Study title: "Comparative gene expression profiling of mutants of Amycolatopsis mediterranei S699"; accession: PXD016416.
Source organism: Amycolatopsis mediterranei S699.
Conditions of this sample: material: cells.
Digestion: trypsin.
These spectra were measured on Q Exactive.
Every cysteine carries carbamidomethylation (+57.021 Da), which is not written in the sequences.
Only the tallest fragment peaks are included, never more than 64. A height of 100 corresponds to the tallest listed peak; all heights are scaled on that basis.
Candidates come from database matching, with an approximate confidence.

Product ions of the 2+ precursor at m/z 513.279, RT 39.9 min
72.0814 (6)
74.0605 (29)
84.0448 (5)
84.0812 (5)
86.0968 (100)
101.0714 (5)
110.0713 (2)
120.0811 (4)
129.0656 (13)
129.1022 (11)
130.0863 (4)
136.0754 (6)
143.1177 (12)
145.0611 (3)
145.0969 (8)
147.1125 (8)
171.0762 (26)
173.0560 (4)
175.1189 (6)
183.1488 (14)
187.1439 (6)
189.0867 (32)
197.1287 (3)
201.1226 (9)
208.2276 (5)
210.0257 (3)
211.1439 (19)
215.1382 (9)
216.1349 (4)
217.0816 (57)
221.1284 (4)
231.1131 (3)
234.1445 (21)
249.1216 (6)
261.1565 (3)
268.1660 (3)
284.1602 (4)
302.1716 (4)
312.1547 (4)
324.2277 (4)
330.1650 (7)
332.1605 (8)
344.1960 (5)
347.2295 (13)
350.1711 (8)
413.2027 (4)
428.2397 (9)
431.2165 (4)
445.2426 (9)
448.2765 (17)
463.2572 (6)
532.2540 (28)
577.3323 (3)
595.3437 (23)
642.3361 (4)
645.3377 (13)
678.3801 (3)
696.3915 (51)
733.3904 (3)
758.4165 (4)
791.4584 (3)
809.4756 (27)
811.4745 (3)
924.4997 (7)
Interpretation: TDITFTLSK
Reliability: confident
Other possibilities: n/a
Modified residues: none
Chemical formula: C46H76N10O16
Matched intensity: 69%
Bond coverage: 8 of 8
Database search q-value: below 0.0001
From protein: Aspartokinase (RAM_45575, A0A9R0UE65)
Species: Amycolatopsis mediterranei
Observed mass: 1024.543 Da
Interpreted peaks:
m/z 74.0605: a(1)
m/z 84.0812: imm(K-NH3)
m/z 86.0968: imm(L/I)
m/z 120.0811: imm(F)
m/z 129.1022: y(1)-H2O
m/z 130.0863: y(1)-NH3
m/z 147.1125: y(1)
m/z 187.1439: int IT-CO
m/z 189.0867: a(2)
m/z 197.1287: int IT-H2O
m/z 201.1226: int LS
m/z 215.1382: int IT
m/z 216.1349: y(2)-H2O
m/z 217.0816: b(2)
m/z 221.1284: int TF-CO
m/z 231.1131: int TF-H2O
m/z 234.1445: y(2)
m/z 249.1216: int TF
m/z 302.1716: a(3)
m/z 312.1547: b(3)-H2O
m/z 330.1650: b(3)
m/z 332.1605: int TFT-H2O
m/z 347.2295: y(3)
m/z 350.1711: int TFT
m/z 413.2027: b(4)-H2O
m/z 431.2165: b(4)
m/z 448.2765: y(4)
m/z 463.2572: int ITFT
m/z 577.3323: y(5)-H2O
m/z 595.3437: y(5)
m/z 678.3801: y(6)-H2O
m/z 696.3915: y(6)
m/z 791.4584: y(7)-H2O
m/z 809.4756: y(7)
m/z 924.4997: y(8)